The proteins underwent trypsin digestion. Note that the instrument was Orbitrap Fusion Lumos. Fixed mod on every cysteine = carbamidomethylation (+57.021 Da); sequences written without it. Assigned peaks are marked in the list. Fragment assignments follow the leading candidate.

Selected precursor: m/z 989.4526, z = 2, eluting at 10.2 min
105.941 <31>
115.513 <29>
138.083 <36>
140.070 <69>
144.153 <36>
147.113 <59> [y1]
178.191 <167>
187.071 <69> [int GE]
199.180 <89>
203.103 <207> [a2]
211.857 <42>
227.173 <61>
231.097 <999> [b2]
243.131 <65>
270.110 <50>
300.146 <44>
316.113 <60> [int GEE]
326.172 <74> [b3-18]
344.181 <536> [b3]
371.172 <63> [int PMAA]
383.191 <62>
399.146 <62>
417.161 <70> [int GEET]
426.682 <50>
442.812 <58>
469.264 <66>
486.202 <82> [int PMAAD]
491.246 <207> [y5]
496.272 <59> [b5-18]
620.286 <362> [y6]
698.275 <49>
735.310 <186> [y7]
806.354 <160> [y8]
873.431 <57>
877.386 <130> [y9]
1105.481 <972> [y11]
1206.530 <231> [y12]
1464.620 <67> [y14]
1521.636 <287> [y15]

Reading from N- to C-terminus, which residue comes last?
Lysine [K].

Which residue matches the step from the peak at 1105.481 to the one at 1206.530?
It works out to 101.049, which fits threonine (T) (residue mass 101.048).

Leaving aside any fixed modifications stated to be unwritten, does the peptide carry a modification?
Modifications to report: none.

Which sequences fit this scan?
TELLGEETPMAADEGSAEK
Est. probability: 99%
Runners-up: -

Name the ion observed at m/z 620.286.
Identity of m/z 620.286: y6 - the last 6 residues (EGSAEK), charge 1+.